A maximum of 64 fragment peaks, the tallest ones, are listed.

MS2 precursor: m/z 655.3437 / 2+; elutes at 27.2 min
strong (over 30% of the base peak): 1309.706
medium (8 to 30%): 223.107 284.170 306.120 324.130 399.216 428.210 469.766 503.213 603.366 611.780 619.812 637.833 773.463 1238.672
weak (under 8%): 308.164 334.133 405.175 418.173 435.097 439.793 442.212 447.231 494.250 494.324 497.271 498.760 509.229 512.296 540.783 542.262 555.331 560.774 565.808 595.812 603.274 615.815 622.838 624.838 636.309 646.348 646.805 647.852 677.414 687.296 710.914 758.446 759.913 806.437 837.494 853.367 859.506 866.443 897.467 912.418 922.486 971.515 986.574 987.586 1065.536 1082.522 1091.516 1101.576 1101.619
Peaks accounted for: 773.463 y7; 986.574 y10; 1101.576 y11; 1238.672 y12; 324.130 b3; 636.309 b7; 306.120 b3-H2O; 646.348 precursor-H2O^2+
Peptide: AHDGGVVAVELSR (probable, 90%)
Molecular formula: C55H92N18O19; Monoisotopic mass: 1308.6786 Da; Intensity explained: 16%; Bonds covered: 5 of 12; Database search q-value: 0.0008; Measured neutral mass: 1308.673 Da; Residues the ladder does not order: G4-V6, A8-R13

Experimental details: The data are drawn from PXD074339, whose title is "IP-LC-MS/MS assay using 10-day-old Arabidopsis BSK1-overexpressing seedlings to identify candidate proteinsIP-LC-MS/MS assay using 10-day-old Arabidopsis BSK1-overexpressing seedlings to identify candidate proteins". The origin of the sample is Arabidopsis thaliana. Sample conditions: material: seedlings; time: 10 days; extract: anti-GFP immunoprecipitation. Cleavage enzyme: trypsin. Measured on timsTOF Pro (CID).